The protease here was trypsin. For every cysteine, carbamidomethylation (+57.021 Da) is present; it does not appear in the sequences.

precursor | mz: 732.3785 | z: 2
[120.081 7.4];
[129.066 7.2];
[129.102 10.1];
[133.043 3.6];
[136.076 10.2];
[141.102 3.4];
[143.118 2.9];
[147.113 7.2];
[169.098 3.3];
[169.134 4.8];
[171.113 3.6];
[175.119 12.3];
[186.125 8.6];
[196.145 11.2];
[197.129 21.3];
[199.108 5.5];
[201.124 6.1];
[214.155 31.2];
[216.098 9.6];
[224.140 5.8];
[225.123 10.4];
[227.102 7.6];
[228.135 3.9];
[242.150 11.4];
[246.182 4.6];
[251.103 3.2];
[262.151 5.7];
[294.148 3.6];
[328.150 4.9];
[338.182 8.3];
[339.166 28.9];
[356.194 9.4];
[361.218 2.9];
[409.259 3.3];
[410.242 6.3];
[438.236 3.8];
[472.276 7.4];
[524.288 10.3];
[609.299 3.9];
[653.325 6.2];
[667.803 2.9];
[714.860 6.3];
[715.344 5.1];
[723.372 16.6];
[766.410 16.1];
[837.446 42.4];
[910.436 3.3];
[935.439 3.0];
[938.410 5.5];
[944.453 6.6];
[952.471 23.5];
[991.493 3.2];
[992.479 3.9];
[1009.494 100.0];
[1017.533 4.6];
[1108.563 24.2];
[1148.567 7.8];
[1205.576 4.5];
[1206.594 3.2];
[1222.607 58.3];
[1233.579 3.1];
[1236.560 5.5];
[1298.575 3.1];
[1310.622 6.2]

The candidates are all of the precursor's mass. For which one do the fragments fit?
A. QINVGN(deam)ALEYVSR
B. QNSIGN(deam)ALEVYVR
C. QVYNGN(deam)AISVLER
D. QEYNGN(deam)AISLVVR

Choose A, QINVGN(deam)ALEYVSR. Matched ions (b and y): 13 for A, 1 for B, 2 for C and 1 for D.

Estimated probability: 99%
Marked peaks: Y immonium = 136.076 | y1 = 175.119 | a2 = 214.155 | b2-H2O = 224.140 | b2-NH3 = 225.123 | internal-IN = 228.135 | b2 = 242.150 | y2 = 262.151 | b3-H2O = 338.182 | b3-NH3 = 339.166 | b3 = 356.194 | y3 = 361.218 | b4-NH3 = 438.236 | y4 = 524.288 | b6-H2O = 609.299 | y5 = 653.325 | precursor-H2O^2 = 723.372 | y6 = 766.410 | y7 = 837.446 | y8-NH3 = 935.439 | y8 = 952.471 | y9-H2O = 991.493 | y9 = 1009.494 | y10 = 1108.563 | y11-NH3 = 1205.576 | y11 = 1222.607